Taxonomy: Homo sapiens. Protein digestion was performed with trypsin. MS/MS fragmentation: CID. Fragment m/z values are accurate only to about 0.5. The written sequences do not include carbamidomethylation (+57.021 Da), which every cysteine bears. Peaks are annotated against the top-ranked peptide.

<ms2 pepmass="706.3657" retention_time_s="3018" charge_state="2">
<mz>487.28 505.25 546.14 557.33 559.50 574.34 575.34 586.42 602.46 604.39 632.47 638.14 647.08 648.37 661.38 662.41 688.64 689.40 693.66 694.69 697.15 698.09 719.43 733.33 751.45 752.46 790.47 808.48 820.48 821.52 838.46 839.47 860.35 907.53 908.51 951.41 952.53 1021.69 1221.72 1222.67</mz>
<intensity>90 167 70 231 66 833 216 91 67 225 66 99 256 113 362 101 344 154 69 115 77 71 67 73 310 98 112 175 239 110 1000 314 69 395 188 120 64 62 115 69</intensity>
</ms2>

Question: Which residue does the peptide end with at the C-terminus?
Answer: T (threonine).

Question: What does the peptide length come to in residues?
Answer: Its length is 13 residues.

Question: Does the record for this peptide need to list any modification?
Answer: No, there is none to report.

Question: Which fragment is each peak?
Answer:
  505.25 y5
  604.39 y6
  751.45 y7
  838.46 y8
  951.41 y9
  574.34 b5
  661.38 b6
  808.48 b7
  907.53 b8
  1021.69 b9
  1221.72 b11
  487.28 y5-H2O
  586.42 y6-H2O
  733.33 y7-H2O
  820.48 y8-H2O
  557.33 b5-NH3
  790.47 b7-H2O
  575.34 b5 M+1
  662.41 b6 M+1
  752.46 y7 M+1
  821.52 y8-H2O M+1
  839.47 y8 M+1
  908.51 b8 M+1
  952.53 y9 M+1
  1222.67 b11 M+1

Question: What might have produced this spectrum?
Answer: GFQQISFVNSIAT
Posterior probability: 0.99

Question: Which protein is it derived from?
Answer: DNA topoisomerase 2-alpha (TOP2A, P11388), residues 307 to 319 (not unique: other genes encoding it, 1).

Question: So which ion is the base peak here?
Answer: The identity of the m/z 838.46 peak is y8: the last 8 residues (SFVNSIAT), charge 1+.